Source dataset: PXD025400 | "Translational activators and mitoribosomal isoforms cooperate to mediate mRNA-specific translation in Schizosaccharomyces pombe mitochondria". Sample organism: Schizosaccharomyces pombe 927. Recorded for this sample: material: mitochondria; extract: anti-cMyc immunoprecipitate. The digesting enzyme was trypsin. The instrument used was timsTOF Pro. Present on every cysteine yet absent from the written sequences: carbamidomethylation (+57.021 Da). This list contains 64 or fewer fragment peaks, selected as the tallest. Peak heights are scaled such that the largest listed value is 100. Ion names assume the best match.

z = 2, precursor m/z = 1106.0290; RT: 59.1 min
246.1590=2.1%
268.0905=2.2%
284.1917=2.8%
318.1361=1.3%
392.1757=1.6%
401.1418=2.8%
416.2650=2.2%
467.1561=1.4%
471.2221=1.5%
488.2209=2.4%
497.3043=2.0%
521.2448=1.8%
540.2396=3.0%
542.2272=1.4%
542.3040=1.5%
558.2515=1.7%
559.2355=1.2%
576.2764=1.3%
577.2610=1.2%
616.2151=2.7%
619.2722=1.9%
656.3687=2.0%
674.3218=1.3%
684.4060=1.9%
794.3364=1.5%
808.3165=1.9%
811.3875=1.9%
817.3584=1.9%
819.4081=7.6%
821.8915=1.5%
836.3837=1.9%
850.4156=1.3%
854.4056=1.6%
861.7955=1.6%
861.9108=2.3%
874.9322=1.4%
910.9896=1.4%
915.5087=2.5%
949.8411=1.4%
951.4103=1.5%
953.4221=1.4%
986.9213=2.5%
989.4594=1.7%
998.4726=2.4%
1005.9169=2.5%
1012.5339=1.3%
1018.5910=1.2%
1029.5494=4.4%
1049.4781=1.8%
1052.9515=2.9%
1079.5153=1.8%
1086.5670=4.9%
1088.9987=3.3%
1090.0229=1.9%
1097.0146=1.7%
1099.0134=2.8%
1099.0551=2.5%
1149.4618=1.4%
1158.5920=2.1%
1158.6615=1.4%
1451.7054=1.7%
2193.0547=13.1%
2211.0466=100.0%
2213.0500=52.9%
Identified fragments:
| m/z | ion |
|---|---|
| 246.1590 | y2 +AR |
| 416.2650 | y4 +GL |
| 915.5087 | y9 |
| 1029.5494 | y10 +N |
| 1086.5670 | y11 +G |
| 1451.7054 | y14 +M(+15.99)FA |
| 861.9108 | y17^2 +SPS |
| 998.4726 | y20^2 +TAT |
| 1012.5339 | y10-NH3 |
| 989.4594 | y20-H2O^2 |
| 471.2221 | b5-H2O |
| 558.2515 | b6-H2O |
| 559.2355 | b6-NH3 |
| 1097.0146 | p-H2O^2 |
| 2211.0466 | p |
Proposed peptide: QSTATSPSM(+15.99)FAGNSGNQIGLAR
Confidence in the match: fairly high
Also possible: n/a
Modified residues: oxidation on M9
Intensity explained: 45%
Bonds covered: 8 of 21
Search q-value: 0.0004
Protein match: Vesicle-associated membrane protein-associated protein scs22 (scs22, Q10484)
Position in protein: 257-278
Taxon: Schizosaccharomyces pombe
Neutral mass: 2210.043 Da